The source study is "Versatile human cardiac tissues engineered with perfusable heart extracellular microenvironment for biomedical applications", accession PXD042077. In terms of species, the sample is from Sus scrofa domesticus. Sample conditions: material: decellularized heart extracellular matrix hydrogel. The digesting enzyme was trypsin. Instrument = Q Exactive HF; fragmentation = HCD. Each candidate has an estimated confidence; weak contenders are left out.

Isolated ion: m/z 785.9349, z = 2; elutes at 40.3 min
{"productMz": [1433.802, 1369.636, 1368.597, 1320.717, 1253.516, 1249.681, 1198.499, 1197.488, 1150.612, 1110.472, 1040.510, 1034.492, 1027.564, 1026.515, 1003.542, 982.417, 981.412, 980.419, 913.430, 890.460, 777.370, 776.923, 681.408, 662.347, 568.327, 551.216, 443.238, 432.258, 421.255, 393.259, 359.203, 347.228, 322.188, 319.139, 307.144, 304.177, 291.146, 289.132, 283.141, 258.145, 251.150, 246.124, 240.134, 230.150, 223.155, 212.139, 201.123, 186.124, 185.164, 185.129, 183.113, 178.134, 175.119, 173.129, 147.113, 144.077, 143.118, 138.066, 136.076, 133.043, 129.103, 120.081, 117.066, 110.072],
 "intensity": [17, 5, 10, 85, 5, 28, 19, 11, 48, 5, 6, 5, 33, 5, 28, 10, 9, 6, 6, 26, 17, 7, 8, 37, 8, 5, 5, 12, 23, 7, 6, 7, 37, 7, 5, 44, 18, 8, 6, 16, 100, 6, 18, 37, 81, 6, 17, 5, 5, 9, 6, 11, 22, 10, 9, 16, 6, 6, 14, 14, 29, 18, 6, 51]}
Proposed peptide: HLAVFLLDTEASVR
How sure: confident, 99%
Modified residues: none; Monoisotopic mass: 1569.8515 Da; Bonds covered: 10 of 13; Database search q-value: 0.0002; Measured neutral mass: 1569.855 Da; Stretches of unproven order: T9-E10, A11-V13
Peaks accounted for: 251.150: b2, 1320.717: y12, 223.155: a2, 110.072: imm H, 1150.612: y10, 304.177: b3-H2O, 322.188: b3, 662.347: y6, 1249.681: y11, 1003.542: y9, 890.460: y8, 421.255: b4, 175.119: y1, 240.134: int ASV-H2O, 120.081: imm F, 777.370: y7, 1433.802: y13, 258.145: int ASV, 432.258: y4, 185.129: int LA, 681.408: b6, 568.327: b5, 393.259: a4, 776.923: parent-H2O^2